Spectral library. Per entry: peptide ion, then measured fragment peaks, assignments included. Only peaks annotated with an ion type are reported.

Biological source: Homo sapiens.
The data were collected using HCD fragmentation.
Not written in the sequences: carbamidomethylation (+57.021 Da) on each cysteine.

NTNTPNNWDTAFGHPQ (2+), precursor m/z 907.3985
[
• mass 188.1024 ab 238 id a2
• mass 199.0700 ab 154 id b2-NH3
• mass 212.1018 ab 84 id int PN
• mass 216.0972 ab 953 id b2
• mass 226.1176 ab 158 id y2-H2O
• mass 244.1280 ab 860 id y2
• mass 326.1439 ab 84 id int PNN
• mass 413.1769 ab 170 id b4-H2O
• mass 431.1883 ab 354 id b4
• mass 438.2057 ab 190 id y4
• mass 585.2752 ab 317 id y5
• mass 656.3114 ab 192 id y6
• mass 692.3082 ab 427 id y12(2+)
• mass 757.3577 ab 259 id y7
• mass 872.3927 ab 390 id y8
• mass 1058.4525 ab 299 id y9
• mass 1366.5817 ab 186 id y12-NH3
• mass 1383.6047 ab 999 id y12
]
Certainty: 99%

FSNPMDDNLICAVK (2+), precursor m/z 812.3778
[
• mass 120.0806 ab 999 id imm. F
• mass 129.1019 ab 343 id y1-H2O
• mass 130.0858 ab 148 id y1-NH3
• mass 147.1123 ab 287 id y1
• mass 207.1116 ab 157 id a2
• mass 246.1803 ab 218 id y2
• mass 317.2161 ab 196 id y3
• mass 331.1386 ab 305 id b3-H2O
• mass 344.1261 ab 158 id int PMD
• mass 477.2486 ab 571 id y4
• mass 590.3329 ab 244 id y5
• mass 638.3078 ab 758 id y11(2+)
• mass 817.4527 ab 176 id y7
• mass 932.4857 ab 224 id y8
• mass 1047.5099 ab 521 id y9
• mass 1178.5483 ab 413 id y10
• mass 1258.5858 ab 136 id y11-NH3
• mass 1275.6025 ab 858 id y11
]
Certainty: 99%

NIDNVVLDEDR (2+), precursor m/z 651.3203
[
• mass 175.1184 ab 205 id y1
• mass 200.1387 ab 999 id a2
• mass 211.1073 ab 26 id b2-NH3
• mass 228.1334 ab 335 id b2
• mass 230.0768 ab 85 id int DN
• mass 290.1455 ab 87 id y2
• mass 329.1461 ab 62 id int DNV
• mass 343.1598 ab 99 id b3
• mass 419.1859 ab 142 id y3
• mass 440.1759 ab 69 id b4-NH3
• mass 457.2051 ab 63 id b4
• mass 534.2108 ab 124 id y4
• mass 539.2454 ab 49 id b5-NH3
• mass 556.2744 ab 98 id b5
• mass 647.2964 ab 310 id y5
• mass 746.3643 ab 587 id y6
• mass 845.4417 ab 107 id y7
• mass 959.4792 ab 186 id y8
• mass 1074.5034 ab 476 id y9
]
Certainty: 99%

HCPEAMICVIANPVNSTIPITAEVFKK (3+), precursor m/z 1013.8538
[
• mass 298.0952 ab 387 id b2
• mass 311.1700 ab 251 id int NPV
• mass 500.1962 ab 72 id b8(2+)
• mass 504.2283 ab 144 id int MICV
• mass 512.2718 ab 78 id int PITAE
• mass 549.7307 ab 152 id b9(2+)
• mass 606.2725 ab 227 id b10(2+)
• mass 611.3364 ab 75 id int PITAEV
• mass 641.7913 ab 118 id b11(2+)
• mass 726.2665 ab 75 id b6
• mass 822.4747 ab 211 id y7
• mass 839.3489 ab 256 id b7
• mass 999.3828 ab 212 id b8
• mass 1032.6045 ab 999 id y9
• mass 1098.4508 ab 411 id b9
• mass 1211.5433 ab 227 id b10
• mass 1246.7383 ab 134 id y11
• mass 1282.5743 ab 212 id b11
• mass 1333.7694 ab 156 id y12
• mass 1371.7373 ab 146 id y25(2+)
• mass 1396.6089 ab 511 id b12
• mass 1447.8114 ab 384 id y13
• mass 1546.8894 ab 121 id y14
• mass 1643.9141 ab 281 id y15
• mass 1758.0039 ab 148 id y16
]
Certainty: 99%

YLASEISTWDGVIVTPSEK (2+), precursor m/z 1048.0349
[
• mass 249.1591 ab 334 id a2
• mass 277.1540 ab 377 id b2
• mass 298.1747 ab 229 id int VTP
• mass 314.1338 ab 79 id int PSE
• mass 348.1900 ab 173 id b3
• mass 363.1864 ab 73 id y3
• mass 460.2385 ab 999 id y4
• mass 546.2560 ab 163 id b5-H2O
• mass 561.2872 ab 711 id y5
• mass 564.2656 ab 170 id b5
• mass 649.3555 ab 74 id a6
• mass 660.3500 ab 228 id y6
• mass 677.3543 ab 73 id b6
• mass 773.4398 ab 258 id y7
• mass 929.5302 ab 284 id y9
• mass 1044.5573 ab 304 id y10
• mass 1230.6252 ab 266 id y11
• mass 1322.6527 ab 73 id b12
• mass 1331.6738 ab 188 id y12
• mass 1418.7064 ab 572 id y13
• mass 1531.8038 ab 267 id y14
• mass 1660.8590 ab 70 id y15
]
Certainty: 99%

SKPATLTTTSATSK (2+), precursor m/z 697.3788
[
• mass 129.1020 ab 999 id y1-H2O
• mass 130.0859 ab 44 id y1-NH3
• mass 141.1017 ab 67 id int PA-CO
• mass 147.1122 ab 53 id y1
• mass 169.0966 ab 185 id int PA
• mass 198.1235 ab 97 id b2-H2O
• mass 216.1337 ab 299 id b2
• mass 234.1438 ab 19 id y2
• mass 252.1341 ab 25 id int PAT-H2O
• mass 270.1440 ab 122 id int PAT
• mass 335.1914 ab 47 id y3
• mass 383.2282 ab 29 id int PATL
• mass 484.2767 ab 23 id int PATLT
• mass 496.7654 ab 22 id y10-H2O(2+)
• mass 580.8097 ab 209 id b12(2+)
• mass 589.8143 ab 525 id y12(2+)
• mass 594.3085 ab 57 id y6
• mass 653.8587 ab 22 id y13(2+)
• mass 695.3524 ab 150 id y7
• mass 796.4005 ab 220 id y8
• mass 909.4858 ab 121 id y9
• mass 1010.5316 ab 206 id y10
• mass 1081.5741 ab 111 id y11
• mass 1160.6118 ab 19 id b12
• mass 1178.6244 ab 520 id y12
]
Certainty: 99%